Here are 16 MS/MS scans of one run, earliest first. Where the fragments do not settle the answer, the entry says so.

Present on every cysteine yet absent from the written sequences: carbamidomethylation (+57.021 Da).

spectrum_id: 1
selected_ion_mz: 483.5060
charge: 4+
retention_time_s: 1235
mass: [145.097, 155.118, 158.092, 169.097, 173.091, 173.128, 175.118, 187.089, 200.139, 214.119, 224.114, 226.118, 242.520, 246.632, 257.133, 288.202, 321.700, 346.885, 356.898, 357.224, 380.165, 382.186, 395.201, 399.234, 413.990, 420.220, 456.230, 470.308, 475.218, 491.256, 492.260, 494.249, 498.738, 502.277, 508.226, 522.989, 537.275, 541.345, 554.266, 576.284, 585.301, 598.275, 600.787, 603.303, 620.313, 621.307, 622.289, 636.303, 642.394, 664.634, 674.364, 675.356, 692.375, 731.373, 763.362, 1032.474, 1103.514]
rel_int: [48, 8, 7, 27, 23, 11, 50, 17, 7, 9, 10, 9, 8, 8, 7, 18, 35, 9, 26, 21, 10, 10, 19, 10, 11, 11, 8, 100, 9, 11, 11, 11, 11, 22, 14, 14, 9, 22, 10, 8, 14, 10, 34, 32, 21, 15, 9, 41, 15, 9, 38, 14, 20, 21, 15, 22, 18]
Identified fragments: no ion series assigned
Interpretation: unassigned
Precursor neutral mass: 1929.995 Da

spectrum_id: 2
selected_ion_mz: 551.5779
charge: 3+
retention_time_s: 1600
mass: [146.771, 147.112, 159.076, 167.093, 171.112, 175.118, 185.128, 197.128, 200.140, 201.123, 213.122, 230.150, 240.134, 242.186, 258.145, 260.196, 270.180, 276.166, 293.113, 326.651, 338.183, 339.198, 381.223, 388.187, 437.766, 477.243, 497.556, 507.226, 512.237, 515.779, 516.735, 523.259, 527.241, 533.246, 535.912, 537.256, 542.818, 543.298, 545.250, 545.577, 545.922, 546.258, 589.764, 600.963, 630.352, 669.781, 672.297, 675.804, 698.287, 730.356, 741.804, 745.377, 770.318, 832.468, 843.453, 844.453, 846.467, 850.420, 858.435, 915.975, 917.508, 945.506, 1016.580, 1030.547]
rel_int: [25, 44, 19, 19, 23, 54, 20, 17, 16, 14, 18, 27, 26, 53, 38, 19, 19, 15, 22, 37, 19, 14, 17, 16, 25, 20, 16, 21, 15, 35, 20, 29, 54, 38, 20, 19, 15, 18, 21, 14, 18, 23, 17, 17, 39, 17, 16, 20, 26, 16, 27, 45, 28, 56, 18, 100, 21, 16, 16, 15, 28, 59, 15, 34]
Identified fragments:
y1 +R	175.118
y2 +Y	338.183
y9++	589.764
y10++ +C	669.781
y11++ +G	698.287
y12++ +S	741.804
y13++ +G	770.318
b2 +LG	171.112
b3 +S	258.145
b3-H2O	240.134
a3	230.150
precursor-H2O+++	545.577
Interpretation: LGSGCSEEMNHLYR [95%]
Modifications: only the fixed ones; Mass error: +2.2 ppm; Matched intensity: 19%; Bonds covered: 7 of 13; Precursor neutral mass: 1651.712 Da

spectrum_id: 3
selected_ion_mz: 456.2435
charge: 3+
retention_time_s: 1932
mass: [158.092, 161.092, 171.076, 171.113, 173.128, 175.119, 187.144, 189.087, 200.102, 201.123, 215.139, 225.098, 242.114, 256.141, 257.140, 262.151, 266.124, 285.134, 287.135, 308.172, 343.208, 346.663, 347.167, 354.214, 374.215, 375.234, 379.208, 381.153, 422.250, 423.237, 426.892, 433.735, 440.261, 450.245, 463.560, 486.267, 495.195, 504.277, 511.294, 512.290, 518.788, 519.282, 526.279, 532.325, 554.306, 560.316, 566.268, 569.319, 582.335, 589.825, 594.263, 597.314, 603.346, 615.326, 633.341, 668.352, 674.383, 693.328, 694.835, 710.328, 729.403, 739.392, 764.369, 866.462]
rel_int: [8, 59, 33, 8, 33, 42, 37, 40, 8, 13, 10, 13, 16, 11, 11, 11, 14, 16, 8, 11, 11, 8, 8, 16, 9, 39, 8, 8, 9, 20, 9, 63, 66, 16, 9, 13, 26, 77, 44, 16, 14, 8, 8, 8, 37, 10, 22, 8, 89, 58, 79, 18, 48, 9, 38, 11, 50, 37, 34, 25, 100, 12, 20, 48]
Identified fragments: no ion series assigned
Interpretation: unknown
Precursor neutral mass: 1365.709 Da

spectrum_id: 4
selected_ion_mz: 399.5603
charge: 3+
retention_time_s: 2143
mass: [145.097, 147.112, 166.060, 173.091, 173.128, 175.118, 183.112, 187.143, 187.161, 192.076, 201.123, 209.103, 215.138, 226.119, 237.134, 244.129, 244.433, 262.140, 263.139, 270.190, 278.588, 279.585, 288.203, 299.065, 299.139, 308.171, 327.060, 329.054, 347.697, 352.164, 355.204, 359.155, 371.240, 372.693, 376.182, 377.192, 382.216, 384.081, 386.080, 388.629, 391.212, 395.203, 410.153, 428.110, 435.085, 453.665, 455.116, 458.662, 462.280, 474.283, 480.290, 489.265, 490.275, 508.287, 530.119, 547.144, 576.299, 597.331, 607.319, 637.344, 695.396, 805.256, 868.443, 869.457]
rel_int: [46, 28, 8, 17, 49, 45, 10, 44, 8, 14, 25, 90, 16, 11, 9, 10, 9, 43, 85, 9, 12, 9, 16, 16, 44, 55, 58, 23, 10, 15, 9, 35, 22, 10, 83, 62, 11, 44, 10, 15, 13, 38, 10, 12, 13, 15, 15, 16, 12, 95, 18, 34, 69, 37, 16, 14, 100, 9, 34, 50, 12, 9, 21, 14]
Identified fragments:
y1 +K	147.112
y2 +D	262.140
y3 +N	376.182
y4 +L	489.265
y5 +S	576.299
b2 +AH	209.103
b3 +V	308.171
b4 +S	395.203
b5 +L	508.287
y2-H2O	244.129
y3-NH3	359.155
b4-H2O	377.192
b5-H2O	490.275
a5	480.290
Interpretation: AHVSLLSLNDK [99%]
Modifications: none; Mass error: +2.5 ppm; Matched intensity: 39%; Bonds covered: 9 of 10; Precursor neutral mass: 1195.659 Da

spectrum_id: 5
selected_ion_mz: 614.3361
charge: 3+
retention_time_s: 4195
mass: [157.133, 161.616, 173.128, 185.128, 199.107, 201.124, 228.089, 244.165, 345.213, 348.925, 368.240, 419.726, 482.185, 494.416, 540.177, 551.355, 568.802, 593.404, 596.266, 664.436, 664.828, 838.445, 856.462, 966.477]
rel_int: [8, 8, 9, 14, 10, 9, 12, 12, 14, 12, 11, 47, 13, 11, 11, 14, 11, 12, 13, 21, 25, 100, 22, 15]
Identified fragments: no ion series assigned
Interpretation: no confident match
Precursor neutral mass: 1839.986 Da

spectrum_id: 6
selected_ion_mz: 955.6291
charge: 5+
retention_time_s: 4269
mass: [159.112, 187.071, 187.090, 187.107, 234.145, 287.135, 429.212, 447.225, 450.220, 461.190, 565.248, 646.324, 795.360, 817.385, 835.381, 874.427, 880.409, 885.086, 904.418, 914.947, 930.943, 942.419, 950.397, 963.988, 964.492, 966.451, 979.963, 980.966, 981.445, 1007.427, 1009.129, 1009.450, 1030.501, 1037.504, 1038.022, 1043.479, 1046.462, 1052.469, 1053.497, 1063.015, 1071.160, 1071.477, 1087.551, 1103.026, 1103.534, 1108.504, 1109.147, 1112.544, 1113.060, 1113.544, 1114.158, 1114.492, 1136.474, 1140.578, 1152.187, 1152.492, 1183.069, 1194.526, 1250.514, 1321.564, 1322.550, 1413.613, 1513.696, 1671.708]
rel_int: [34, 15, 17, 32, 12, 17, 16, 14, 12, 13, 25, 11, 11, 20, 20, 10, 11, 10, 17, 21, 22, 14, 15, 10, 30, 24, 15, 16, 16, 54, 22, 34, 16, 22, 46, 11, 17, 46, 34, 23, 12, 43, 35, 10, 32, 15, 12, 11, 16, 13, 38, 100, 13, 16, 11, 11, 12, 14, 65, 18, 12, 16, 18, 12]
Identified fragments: no ion series assigned
Interpretation: unidentified
Precursor neutral mass: 4773.109 Da

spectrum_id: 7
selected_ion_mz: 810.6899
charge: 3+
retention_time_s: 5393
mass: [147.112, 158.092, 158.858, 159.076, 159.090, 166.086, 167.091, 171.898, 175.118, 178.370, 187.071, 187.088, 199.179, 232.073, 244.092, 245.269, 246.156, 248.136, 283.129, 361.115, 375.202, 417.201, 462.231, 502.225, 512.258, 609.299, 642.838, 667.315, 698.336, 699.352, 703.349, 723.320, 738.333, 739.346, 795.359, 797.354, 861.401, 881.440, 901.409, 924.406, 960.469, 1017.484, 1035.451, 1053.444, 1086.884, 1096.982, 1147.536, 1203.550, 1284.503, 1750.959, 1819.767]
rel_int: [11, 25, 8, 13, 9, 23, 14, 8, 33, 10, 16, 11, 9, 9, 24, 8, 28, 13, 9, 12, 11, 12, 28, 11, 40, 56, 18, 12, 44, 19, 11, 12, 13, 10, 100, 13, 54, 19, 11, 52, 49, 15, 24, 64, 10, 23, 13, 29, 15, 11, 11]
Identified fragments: no ion series assigned
Interpretation: unknown
Precursor neutral mass: 2429.048 Da

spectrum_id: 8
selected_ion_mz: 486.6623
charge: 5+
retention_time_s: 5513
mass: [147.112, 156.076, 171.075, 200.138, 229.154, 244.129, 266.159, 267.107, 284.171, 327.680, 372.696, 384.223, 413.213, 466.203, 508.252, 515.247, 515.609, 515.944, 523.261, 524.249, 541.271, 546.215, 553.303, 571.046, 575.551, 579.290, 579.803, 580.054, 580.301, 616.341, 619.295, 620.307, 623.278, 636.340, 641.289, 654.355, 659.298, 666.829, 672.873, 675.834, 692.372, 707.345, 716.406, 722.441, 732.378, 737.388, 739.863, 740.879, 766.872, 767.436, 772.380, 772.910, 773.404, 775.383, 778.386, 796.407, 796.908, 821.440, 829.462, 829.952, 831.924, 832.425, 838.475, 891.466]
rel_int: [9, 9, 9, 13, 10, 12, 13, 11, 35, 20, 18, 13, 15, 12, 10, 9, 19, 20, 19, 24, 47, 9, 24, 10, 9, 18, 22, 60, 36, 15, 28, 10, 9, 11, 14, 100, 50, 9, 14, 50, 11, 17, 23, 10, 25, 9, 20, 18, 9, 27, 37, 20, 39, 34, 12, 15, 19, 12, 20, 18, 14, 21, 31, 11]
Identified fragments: no ion series assigned
Interpretation: unassigned
Precursor neutral mass: 2428.275 Da

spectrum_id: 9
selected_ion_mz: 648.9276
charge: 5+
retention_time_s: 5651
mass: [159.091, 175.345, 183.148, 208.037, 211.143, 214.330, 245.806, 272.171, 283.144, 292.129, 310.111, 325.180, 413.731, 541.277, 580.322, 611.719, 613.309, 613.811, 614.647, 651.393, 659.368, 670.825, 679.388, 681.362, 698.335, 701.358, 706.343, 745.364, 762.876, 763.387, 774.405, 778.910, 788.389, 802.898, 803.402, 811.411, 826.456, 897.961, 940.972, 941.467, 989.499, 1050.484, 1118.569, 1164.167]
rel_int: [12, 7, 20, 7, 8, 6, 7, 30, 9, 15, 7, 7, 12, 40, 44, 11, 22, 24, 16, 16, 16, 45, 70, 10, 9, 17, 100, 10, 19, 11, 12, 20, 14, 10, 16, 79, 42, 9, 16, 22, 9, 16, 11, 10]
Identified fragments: no ion series assigned
Interpretation: no peptide assigned
Precursor neutral mass: 3239.602 Da

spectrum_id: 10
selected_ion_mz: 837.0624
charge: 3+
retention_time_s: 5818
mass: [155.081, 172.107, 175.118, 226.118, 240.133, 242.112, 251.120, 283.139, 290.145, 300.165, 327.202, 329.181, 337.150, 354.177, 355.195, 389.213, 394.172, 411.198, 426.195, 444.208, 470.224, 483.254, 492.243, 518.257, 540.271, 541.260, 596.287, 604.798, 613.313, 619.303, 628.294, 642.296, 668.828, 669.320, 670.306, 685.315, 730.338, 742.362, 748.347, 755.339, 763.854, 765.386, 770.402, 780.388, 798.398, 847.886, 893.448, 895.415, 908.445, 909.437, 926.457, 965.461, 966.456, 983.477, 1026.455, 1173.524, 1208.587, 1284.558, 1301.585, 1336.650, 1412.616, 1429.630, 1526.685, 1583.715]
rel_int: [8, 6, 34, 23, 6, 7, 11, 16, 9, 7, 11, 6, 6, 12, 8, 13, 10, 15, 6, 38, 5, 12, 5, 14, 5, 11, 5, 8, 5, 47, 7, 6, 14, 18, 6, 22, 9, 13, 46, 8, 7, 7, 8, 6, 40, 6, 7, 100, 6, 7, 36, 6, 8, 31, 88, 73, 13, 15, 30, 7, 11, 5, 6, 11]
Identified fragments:
y1 +R	175.118
y2 +D	290.145
y3 +V	389.213
y4 +E	518.257
y5 +T	619.303
y6 +E	748.347
y7 +F	895.415
y8 +M	1026.455
y9 +F	1173.524
y10 +Q	1301.585
y11 +Q	1429.630
y12 +P	1526.685
y12++	763.854
y13 +G	1583.715
b3 +KEA	329.181
b4 +D	444.208
b5 +P	541.260
b6 +S	628.294
b7 +G	685.315
b8 +I	798.398
b9 +Q	926.457
b10 +G	983.477
b10++	492.243
b12 +PQ	1208.587
b12++	604.798
b13 +Q	1336.650
b13++	668.828
b14++ +F	742.362
y4-NH3++	251.120
y6-H2O	730.338
y10-NH3	1284.558
y10-H2O++	642.296
y11-NH3	1412.616
y12-NH3++	755.339
b2-H2O	240.133
b4-H2O	426.195
b8-H2O	780.388
b9-H2O	908.445
b9-NH3	909.437
b10-H2O	965.461
b10-NH3	966.456
b12-NH3++	596.287
a8	770.402
GP internal	155.081
PQ internal	226.118
PSG internal	242.112
QGP internal	283.139
PQQ internal	354.177
PSGI internal	355.195
QGPQ internal	411.198
PSGIQ internal	483.254
Interpretation: KEADPSGIQGPQQFMFETEVDR [99%]
Modifications: none; Mass error: +2.5 ppm; Matched intensity: 91%; Bonds covered: 19 of 21; Precursor neutral mass: 2508.165 Da

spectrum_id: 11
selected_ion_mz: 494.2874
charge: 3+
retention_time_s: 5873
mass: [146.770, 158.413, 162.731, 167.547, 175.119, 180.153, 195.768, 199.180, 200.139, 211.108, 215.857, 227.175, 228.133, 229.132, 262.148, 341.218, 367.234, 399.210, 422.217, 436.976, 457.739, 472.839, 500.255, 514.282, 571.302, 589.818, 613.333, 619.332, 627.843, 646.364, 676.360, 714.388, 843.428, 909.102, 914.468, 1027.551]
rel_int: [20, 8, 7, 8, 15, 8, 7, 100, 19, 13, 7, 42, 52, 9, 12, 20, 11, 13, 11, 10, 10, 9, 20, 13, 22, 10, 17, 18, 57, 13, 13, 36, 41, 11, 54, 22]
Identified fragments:
y1 +R	175.119
y2 +S	262.148
y3 +H	399.210
y4 +T	500.255
y5 +L	613.333
y6 +T	714.388
y7 +E	843.428
y7++	422.217
y8 +A	914.468
y8++	457.739
y9 +L	1027.551
y9++	514.282
y10++ +N	571.302
y11++ +L	627.843
b2 +II	227.175
y11-NH3++	619.332
a2	199.180
LN-CO internal	200.139
LN internal	228.133
ILN internal	341.218
Interpretation: IILNLAETLTHSR [99%]
Modifications: none; Mass error: -0.4 ppm; Matched intensity: 78%; Bonds covered: 11 of 12; Precursor neutral mass: 1479.840 Da

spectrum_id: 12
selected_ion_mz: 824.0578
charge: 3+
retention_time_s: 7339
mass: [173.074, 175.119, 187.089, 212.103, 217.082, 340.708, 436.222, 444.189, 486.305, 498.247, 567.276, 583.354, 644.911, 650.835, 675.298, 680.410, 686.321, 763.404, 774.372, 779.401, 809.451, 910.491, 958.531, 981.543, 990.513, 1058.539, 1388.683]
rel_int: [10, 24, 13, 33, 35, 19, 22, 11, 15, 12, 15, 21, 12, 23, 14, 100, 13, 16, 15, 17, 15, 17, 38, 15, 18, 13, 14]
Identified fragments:
y1 +R	175.119
y4 +PLT	486.305
y5 +P	583.354
y6 +P	680.410
y6++	340.708
y7 +E	809.451
y8 +T	910.491
y9 +A	981.543
b2 +SE	217.082
b6-H2O	675.298
b7-H2O	774.372
PN internal	212.103
Interpretation: SEVEFTVPNCYYATEPPPLTR [90%]
Modifications: only the fixed ones; Mass error: -0.3 ppm; Matched intensity: 57%; Bonds covered: 8 of 20; Precursor neutral mass: 2469.152 Da

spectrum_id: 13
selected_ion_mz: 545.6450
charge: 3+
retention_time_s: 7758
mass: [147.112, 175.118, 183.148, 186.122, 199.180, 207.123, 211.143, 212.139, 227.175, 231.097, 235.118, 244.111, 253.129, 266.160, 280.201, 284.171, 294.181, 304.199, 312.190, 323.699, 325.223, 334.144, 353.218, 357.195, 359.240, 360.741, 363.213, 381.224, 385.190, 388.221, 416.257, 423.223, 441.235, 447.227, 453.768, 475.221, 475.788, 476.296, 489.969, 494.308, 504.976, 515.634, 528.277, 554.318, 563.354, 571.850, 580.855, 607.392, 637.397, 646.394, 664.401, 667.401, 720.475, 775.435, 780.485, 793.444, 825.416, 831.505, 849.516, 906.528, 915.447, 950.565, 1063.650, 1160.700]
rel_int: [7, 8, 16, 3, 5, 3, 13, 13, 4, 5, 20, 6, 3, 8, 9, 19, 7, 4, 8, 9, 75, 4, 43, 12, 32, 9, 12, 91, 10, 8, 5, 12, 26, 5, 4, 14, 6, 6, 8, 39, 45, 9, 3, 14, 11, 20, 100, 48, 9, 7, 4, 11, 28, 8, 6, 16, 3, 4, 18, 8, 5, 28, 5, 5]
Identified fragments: no ion series assigned
Interpretation: no peptide assigned
Precursor neutral mass: 1633.913 Da

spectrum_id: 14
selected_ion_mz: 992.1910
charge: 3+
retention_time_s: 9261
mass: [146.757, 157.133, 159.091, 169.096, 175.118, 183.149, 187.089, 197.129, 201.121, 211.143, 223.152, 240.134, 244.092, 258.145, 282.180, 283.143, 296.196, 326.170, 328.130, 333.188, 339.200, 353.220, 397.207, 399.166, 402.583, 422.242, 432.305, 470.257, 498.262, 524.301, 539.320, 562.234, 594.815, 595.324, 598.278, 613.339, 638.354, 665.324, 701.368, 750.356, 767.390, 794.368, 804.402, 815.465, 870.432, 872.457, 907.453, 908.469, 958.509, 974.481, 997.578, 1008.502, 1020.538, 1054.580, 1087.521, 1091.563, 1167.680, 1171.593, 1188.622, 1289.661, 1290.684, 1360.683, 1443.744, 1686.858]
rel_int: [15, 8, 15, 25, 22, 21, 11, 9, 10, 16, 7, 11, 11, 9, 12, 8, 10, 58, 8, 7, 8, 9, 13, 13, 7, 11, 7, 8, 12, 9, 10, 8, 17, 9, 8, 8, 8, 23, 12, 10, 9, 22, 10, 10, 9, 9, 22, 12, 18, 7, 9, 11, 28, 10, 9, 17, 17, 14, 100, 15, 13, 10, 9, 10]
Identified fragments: no ion series assigned
Interpretation: not identified
Precursor neutral mass: 2973.551 Da

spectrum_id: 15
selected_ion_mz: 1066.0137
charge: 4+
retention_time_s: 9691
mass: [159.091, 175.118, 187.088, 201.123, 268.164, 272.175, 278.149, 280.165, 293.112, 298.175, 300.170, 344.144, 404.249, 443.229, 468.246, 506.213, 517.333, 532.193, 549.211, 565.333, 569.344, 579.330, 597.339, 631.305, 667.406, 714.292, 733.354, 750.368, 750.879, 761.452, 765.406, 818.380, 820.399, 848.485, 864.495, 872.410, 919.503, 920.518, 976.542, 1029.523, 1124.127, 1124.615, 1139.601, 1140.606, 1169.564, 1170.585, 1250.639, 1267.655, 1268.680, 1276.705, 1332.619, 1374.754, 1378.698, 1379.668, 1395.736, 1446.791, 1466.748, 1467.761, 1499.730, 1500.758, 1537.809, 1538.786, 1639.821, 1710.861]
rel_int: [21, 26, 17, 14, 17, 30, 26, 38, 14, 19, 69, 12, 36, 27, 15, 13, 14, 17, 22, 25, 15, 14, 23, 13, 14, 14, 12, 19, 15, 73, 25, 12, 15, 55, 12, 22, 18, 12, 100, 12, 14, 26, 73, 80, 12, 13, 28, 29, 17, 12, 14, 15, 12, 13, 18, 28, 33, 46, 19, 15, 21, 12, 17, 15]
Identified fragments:
y4	404.249
y5 +L	517.333
y7 +PF	761.452
y8 +S	848.485
y10 +GA	976.542
y11 +Y	1139.601
y12 +Q	1267.655
y14 +AQ	1466.748
y15 +A	1537.809
b2 +LW	300.170
b5 +PSL	597.339
b8 +PAV	864.495
y12-NH3	1250.639
y13-NH3	1378.698
b5-H2O	579.330
a2	272.175
a5	569.344
SL internal	201.123
PAV internal	268.164
PSL-H2O internal	280.165
EY internal	293.112
PSL internal	298.175
PAVAE internal	468.246
PSLPAV internal	565.333
PAVAEY internal	631.305
W immonium	159.091
y11 M+1	1140.606
y14 M+1	1467.761
Interpretation: LWPSLPAVAEYTGTYMYEGSGFMATAAQQYGASPFLSGLK [90%]
Modifications: none; Mass error: +0.8 ppm; Matched intensity: 61%; Bonds covered: 12 of 39; Precursor neutral mass: 4260.026 Da

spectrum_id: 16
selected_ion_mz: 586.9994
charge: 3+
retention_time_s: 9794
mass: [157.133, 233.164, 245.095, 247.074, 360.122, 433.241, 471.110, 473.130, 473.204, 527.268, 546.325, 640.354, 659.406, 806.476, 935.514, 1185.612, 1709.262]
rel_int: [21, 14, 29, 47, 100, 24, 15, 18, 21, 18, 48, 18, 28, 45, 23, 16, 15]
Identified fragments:
y4	433.241
y5 +L	546.325
y6 +L	659.406
y7 +F	806.476
y8 +E	935.514
a2	157.133
PMVAAG internal	527.268
Interpretation: LAPMVAAGLEFLLNATK [90%]
Modifications: none; Mass error: +0.8 ppm; Matched intensity: 41%; Bonds covered: 5 of 16; Precursor neutral mass: 1757.976 Da

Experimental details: In terms of species, the sample is from Arabidopsis thaliana. Enzyme used for proteolysis: trypsin.